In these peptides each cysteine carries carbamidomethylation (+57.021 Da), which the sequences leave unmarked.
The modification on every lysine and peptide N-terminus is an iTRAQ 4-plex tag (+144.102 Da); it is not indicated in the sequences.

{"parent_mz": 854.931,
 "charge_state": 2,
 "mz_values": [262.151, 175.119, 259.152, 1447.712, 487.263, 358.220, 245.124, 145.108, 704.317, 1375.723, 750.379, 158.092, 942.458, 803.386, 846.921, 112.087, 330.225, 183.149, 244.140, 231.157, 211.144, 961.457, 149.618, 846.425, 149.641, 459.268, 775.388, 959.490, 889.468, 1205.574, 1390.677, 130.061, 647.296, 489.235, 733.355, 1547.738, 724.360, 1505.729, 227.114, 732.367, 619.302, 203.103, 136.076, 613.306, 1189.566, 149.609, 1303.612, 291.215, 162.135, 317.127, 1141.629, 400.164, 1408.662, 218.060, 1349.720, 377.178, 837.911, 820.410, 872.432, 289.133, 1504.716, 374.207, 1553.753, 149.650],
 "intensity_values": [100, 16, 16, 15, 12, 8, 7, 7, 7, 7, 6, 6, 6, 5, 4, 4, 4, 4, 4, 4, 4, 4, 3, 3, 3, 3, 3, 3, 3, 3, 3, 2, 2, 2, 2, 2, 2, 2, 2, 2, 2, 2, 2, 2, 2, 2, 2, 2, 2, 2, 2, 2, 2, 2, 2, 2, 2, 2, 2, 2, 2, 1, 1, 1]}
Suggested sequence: NVECGVRPLYDSR
Confidence: 99%
Mods: only the fixed ones | Calculated monoisotopic mass: 1707.8484 Da | Bond coverage: 10 of 12 | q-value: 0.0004 | Protein's organism: Mus musculus | Precursor neutral mass: 1707.847 Da | Order not fixed by the main ion series: P8-Y10
Ions assigned:
mz,ion
175.12,y1 +R
262.15,y2 +S
377.18,y3 +D
750.38,y6 +PLY
259.15,b1 +N
358.22,b2 +V
487.26,b3 +E
647.30,b4 +C
704.32,b5 +G
803.39,b6 +V
959.49,b7 +R
1447.71,b11
724.36,b11 2+
158.09,y1-NH3
244.14,y2-H2O
245.12,y2-NH3
732.37,y6-H2O
733.36,y6-NH3
1205.57,y10-NH3
942.46,b7-NH3
231.16,a1
330.23,a2
459.27,a3
619.30,a4
775.39,a6
846.43,p-NH3 2+
183.15,internal PL-CO
211.14,internal PL
218.06,internal CG
317.13,internal CGV
374.21,internal PLY
489.24,internal PLYD
112.09,Imm-R-NH3
136.08,Imm-Y
145.11,cleaved tag
846.92,p-NH3 2+ isotope

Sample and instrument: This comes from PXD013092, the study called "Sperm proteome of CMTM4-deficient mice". The specimen is from Mus musculus. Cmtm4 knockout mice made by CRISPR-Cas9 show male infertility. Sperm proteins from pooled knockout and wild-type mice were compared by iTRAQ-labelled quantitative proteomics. Experimental condition: material: sperm; itraq mix: Cmtm4 knockout and wild type. The digesting enzyme was trypsin. Spectrometer: Q Exactive.